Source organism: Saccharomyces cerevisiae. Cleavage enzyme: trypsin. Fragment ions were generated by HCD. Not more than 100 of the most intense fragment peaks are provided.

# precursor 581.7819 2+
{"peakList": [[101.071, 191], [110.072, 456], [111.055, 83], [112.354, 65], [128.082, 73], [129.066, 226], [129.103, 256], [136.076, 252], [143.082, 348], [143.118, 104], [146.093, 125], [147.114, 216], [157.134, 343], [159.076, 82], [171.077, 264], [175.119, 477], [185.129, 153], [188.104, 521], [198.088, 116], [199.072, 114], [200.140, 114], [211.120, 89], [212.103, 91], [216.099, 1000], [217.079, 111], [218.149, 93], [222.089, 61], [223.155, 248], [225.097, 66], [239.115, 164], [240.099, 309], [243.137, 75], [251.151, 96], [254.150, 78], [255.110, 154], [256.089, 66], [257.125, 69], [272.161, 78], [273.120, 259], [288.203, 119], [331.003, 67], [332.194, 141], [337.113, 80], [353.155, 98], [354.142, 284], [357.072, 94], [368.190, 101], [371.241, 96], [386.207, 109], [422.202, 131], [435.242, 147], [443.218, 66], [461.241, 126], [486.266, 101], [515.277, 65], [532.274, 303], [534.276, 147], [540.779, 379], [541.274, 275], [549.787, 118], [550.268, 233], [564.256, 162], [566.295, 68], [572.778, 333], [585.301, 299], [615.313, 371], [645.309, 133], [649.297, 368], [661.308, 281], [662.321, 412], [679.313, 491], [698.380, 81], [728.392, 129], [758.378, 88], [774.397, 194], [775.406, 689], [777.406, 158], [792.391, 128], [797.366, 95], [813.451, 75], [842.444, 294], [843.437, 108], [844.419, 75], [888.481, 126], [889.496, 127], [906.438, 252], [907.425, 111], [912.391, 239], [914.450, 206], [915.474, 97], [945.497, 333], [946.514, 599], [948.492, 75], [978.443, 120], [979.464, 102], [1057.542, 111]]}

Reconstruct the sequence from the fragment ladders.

At charge 2+, a precursor m/z of 581.7819 gives a neutral mass of 1161.549 Da.

Reading from the C-terminal end, the y series starts at water plus a proton (19.018):
y1 175.119: +156.101 = R
y2 288.203: +113.084 = L/I
y3 435.242: +147.039 = M(+15.99)
y4 550.268: +115.026 = D
y5 679.313: +129.045 = E
y6 792.391: +113.078 = L/I
y7 906.438: +114.047 = N
Delta mass, final y ion to intact peptide (MH+): 256.12 = a mass that would fit Q + Q

Together the steps give [256.12 Da]NLEDM(+15.99)LR, with each open stretch written as its mass. I and L are not distinguished.

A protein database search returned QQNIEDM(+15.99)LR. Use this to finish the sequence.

256.12 Da is QQ, whose residues add up to 256.117.
Calculated mass 1161.545 Da; observed 1161.549 Da.

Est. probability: 99%
Interpreted peaks: 101.07 is a1+; 175.12 is y1+; 239.12 is b2-H2O+; 240.10 is b2-NH3+; 257.13 is b2+; 288.20 is y2+; 353.16 is b3-H2O+; 354.14 is b3-NH3+; 371.24 is y3-CH4SO+; 435.24 is y3+; 486.27 is y4-CH4SO+; 549.79 is prec-CH4SO++; 550.27 is y4+; 572.78 is prec-H2O++; 615.31 is y5-CH4SO+; 661.31 is y5-H2O+; 679.31 is y5+; 728.39 is y6-CH4SO+; 792.39 is y6+; 842.44 is y7-CH4SO+; 906.44 is y7+
Another precursor seems to contribute: NTGLLEAENAK, charge 2, m/z 580.30; its peaks: 147.11 is y1+; 216.10 is b2+; 218.15 is y2+; 273.12 is b3+; 332.19 is y3+; 386.21 is b4+; 532.27 is y5+; 774.40 is y7+